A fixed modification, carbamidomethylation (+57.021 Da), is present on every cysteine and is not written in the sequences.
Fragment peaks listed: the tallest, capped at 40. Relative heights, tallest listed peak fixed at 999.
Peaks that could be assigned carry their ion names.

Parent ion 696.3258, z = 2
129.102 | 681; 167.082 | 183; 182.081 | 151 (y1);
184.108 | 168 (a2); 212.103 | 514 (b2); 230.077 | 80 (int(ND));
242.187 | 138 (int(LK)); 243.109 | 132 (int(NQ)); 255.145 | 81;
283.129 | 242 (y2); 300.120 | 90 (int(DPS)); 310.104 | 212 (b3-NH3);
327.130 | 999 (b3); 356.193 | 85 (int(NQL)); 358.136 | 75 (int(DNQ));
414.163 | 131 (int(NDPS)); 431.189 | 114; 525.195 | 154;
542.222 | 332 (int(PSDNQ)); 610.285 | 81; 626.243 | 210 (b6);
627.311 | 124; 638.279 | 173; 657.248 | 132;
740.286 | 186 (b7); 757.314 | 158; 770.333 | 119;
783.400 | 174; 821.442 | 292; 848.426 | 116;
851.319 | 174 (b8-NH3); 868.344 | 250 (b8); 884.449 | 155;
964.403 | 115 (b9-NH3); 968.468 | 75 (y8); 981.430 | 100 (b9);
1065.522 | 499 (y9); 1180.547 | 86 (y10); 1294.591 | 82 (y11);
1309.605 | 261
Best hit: PNDPSDNQLKTY [99%]
Precursor mass error: +0.4 ppm
Bond coverage: 10 of 11
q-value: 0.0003
Residues whose order the peaks leave open: S5-D6

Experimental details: Organism: Caenorhabditis elegans. The sample was digested using chymotrypsin.